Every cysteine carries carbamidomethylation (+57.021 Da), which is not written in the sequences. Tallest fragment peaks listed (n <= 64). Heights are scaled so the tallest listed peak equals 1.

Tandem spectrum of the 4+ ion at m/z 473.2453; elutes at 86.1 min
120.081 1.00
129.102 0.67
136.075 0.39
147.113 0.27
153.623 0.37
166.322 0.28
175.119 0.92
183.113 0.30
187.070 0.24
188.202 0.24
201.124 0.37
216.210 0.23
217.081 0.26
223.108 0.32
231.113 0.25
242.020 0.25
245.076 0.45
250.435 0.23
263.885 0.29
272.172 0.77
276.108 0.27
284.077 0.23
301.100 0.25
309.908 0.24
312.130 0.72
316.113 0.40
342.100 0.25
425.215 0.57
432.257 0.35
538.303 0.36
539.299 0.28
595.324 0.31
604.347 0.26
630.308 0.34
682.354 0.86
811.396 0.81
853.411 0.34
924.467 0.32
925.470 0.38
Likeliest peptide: ISSHIIDEALESYKER
Confidence in the match: 0.99
Molecular formula: C82H132N22O29 | Monoisotopic mass: 1888.9531 Da | Precursor neutral mass: 1888.952 Da
Labelled peaks: y1 (175.12), y5 (682.35), y6 (811.40), int. SSH (312.13), b4 (425.22), int. DEA (316.11), imm Y (136.08), b2 (201.12), b5 (538.30), y3 (432.26), y4 (595.32), b2-H2O (183.11)

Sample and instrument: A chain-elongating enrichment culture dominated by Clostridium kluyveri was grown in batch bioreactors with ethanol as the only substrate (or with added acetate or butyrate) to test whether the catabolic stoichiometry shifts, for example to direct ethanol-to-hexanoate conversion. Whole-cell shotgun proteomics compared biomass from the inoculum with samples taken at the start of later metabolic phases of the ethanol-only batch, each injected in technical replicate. Protease for the digest: trypsin. Spectra were recorded on Q Exactive using HCD fragmentation.